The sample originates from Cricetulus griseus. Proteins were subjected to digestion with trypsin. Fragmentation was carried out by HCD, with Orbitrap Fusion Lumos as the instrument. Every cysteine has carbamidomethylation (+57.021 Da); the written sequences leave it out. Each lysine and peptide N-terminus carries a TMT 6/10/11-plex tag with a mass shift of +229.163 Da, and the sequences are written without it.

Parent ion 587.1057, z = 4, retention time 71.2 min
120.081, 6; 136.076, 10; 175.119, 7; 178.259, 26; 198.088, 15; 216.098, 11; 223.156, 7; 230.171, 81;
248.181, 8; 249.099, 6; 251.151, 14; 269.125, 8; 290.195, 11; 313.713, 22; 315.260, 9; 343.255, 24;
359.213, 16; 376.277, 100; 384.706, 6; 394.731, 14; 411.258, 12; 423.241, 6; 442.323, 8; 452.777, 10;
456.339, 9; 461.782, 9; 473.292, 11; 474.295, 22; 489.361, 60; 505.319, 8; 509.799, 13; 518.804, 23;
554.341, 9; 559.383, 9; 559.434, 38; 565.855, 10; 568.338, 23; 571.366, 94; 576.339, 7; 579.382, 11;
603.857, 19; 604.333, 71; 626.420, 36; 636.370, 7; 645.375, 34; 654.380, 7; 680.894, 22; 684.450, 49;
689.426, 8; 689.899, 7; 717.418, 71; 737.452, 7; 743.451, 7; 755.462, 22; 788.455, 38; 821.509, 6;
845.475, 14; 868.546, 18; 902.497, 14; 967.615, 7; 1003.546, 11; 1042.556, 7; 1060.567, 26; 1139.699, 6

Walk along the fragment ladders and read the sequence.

Converting the precursor at m/z 587.1057 (4+) to neutral mass gives 2344.394 Da.

y fragments, read from the C-terminus, starting with one water and one proton (19.018):
y1 376.277: +357.259 = K(+229.16)
y2 489.361: +113.084 = L/I
y3 626.420: +137.059 = H
y4 755.462: +129.042 = E
y5 868.546: +113.084 = L/I
y6 967.615: +99.069 = V
y8 1139.699: +172.084 = a gap (could be A + T, in either order)
Step from the final y ion to the whole peptide (MH+): 1205.70 = an open gap

b series from the N-terminal end, starting value H+ (1.007):
b1 343.255: +342.248 = L/I with the terminal +229.16
b2 456.339: +113.084 = L/I
b3 571.366: +115.027 = D
b4 684.450: +113.084 = L/I
b5 821.509: +137.059 = H

Given the precursor mass, the b ion at 821.509 and the y ion at 1139.699 break bonds that are 385.20 apart: an open gap

The steps fix LLDLH{385.20}{172.084}VLEHLK, where a mass stands for residues that they leave open. Leu and Ile weigh the same, so both are written L.

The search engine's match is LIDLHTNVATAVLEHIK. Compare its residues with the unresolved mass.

385.20 Da is TNVA, whose residues add up to 385.196.
172.084 Da is TA, whose residues add up to 172.085.
Its calculated mass is 2344.388 Da, and the precursor gives 2344.394.

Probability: 99%
Matched peaks: internal TN-H2O (198.088), internal TN (216.098), internal LH-CO (223.156), cleaved tag (230.171), internal LH (251.151), y(3) 2+ (313.713), a(1) (315.260), b(1) (343.255), y(1) (376.277), b(5) 2+ (411.258), b(6)-H2O 2+ (452.777), b(2) (456.339), b(6) 2+ (461.782), y(2) (489.361), b(7)-H2O 2+ (509.799), b(7) 2+ (518.804), b(8) 2+ (568.338), b(3) (571.366), b(9) 2+ (603.857), y(3) (626.420), b(10)-H2O 2+ (645.375), b(10) 2+ (654.380), b(11)-H2O 2+ (680.894), b(4) (684.450), b(11) 2+ (689.899), y(4)-H2O (737.452), y(4) (755.462), b(5) (821.509), y(5) (868.546), y(6) (967.615), y(8) (1139.699)